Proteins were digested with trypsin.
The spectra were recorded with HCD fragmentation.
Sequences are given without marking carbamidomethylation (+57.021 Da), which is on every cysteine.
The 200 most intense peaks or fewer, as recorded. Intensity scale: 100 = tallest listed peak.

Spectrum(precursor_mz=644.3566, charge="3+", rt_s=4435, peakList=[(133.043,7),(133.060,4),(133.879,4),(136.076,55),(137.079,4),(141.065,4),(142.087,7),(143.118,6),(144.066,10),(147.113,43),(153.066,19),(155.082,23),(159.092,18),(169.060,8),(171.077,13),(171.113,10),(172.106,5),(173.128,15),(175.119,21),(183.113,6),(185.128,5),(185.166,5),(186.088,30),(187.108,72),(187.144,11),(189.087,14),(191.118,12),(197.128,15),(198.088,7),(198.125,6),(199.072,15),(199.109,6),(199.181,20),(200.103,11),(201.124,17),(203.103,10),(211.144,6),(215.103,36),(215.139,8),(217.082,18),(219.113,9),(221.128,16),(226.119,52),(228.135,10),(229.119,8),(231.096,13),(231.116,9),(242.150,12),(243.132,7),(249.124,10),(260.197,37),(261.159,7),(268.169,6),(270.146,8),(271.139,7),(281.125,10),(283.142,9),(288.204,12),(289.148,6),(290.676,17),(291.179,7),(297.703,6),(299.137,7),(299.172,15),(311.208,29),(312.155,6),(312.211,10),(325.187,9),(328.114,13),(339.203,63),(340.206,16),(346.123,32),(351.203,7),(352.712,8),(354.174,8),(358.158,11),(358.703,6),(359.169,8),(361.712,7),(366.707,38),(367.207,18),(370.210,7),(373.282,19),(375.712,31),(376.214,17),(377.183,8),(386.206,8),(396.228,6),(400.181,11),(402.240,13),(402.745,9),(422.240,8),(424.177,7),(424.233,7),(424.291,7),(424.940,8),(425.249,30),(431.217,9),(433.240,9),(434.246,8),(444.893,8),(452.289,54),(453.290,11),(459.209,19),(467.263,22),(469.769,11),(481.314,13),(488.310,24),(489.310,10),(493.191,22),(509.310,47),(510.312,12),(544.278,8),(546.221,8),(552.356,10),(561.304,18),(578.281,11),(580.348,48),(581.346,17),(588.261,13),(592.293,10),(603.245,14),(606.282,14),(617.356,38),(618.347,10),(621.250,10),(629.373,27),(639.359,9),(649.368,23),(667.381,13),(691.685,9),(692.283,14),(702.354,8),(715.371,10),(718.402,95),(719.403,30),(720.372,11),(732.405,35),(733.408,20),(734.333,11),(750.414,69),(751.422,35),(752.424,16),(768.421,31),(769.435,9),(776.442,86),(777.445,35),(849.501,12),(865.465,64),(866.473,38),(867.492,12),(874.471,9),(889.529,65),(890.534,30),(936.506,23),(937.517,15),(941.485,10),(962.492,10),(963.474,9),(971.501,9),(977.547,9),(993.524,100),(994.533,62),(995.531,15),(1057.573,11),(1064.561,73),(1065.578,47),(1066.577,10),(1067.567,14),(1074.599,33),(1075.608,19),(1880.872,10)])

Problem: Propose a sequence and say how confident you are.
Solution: PGALIGASTVAGAFTEDIIK
Posterior probability: 99%

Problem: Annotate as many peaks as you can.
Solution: internal IG-CO (143.12); y1 (147.11); b2 (155.08); internal ST-H2O (171.08); internal IG (171.11); internal TV-CO (173.13); internal TV-H2O (183.11); internal AL (185.13); y3^2 (187.14); internal ST (189.09); internal AF-CO (191.12); a3 (198.13); internal AGA (200.10); internal TV (201.12); internal TE-CO (203.10); internal AF (219.11); internal FT-CO (221.13); b3 (226.12); internal VAG (228.14); internal DI (229.12); internal TE (231.10); internal GAL (242.15); internal FT (249.12); y2 (260.20); internal VAGA (299.17); a4 (311.21); a4 isotope (312.21); internal TED-H2O (328.11); b4 (339.20); b4 isotope (340.21); internal TED (346.12); y3 (373.28); internal GAFT (377.18); y7-H2O^2 (424.23); a5 (424.29); y7^2 (433.24); b5 (452.29); b5 isotope (453.29); internal TEDI (459.21); a6 (481.31); y4 (488.31); y4 isotope (489.31); internal FTED (493.19); b6 (509.31); b6 isotope (510.31); b7 (580.35); b7 isotope (581.35); y5 (617.36); b8-H2O (649.37); b8 (667.38); y6 (718.40); y6 isotope (719.40); b9-H2O (750.41); b9-H2O isotope (751.42); b9-H2O 2nd isotope (752.42); b9 (768.42); y7 (865.47); y7 isotope (866.47); b10 (867.49); y8 (936.51); y8 isotope (937.52); b12-H2O (977.55); y9 (993.52); y9 isotope (994.53); y9 2nd isotope (995.53); y10 (1064.56)

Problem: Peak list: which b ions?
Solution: b2, b3, b4, b5, b6, b7, b8, b9 and b10.